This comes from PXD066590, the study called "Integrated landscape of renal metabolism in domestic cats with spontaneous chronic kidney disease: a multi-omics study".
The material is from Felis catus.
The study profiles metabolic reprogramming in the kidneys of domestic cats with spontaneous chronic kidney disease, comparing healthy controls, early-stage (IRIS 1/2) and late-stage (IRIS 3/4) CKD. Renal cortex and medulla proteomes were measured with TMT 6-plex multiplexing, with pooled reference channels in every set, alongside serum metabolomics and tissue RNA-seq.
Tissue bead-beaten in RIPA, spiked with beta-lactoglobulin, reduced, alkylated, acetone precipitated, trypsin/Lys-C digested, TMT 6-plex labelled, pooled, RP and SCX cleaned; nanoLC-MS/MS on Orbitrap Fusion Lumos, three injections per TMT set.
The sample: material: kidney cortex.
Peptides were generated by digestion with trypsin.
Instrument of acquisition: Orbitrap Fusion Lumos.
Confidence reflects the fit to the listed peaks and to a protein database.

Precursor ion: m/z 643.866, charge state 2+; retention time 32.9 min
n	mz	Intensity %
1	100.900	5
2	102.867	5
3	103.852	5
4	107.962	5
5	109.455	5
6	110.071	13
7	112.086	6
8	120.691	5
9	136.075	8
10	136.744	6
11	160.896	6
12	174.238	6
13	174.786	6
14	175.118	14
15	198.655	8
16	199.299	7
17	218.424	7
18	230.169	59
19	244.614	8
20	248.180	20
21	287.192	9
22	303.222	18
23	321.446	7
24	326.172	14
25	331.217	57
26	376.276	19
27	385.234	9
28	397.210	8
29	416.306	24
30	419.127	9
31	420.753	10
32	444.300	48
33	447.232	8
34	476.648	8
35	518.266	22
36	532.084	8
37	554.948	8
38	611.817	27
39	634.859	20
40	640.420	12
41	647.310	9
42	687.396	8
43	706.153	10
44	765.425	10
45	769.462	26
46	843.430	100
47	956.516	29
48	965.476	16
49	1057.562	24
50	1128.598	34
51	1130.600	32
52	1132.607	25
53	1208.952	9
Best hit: (tmt)-TIPVEAANSR, probability 0.99
PTMs: a TMT 6/10/11-plex tag on the N-terminus; Theoretical neutral mass: 1285.7193 Da; Share of listed intensity explained: 54%; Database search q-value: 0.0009; Protein match: SH3 domain-containing protein (CTTN, A0ABI8AHJ4); Location: 300-309; Taxon: Felis catus; Measured neutral mass: 1285.717 Da; Residues whose order the peaks leave open: P3-V4, A7-S9
Fragment annotation: 112.09: imm(R-NH3); 175.12: y1; 230.17: tag ion; 303.22: a1; 326.17: int PVE; 331.22: b1; 397.21: int PVEA; 416.31: a2; 444.30: b2; 447.23: y4; 518.27: y5; 634.86: parent-H2O++; 640.42: b4; 647.31: y6; 769.46: b5; 843.43: y8; 956.52: y9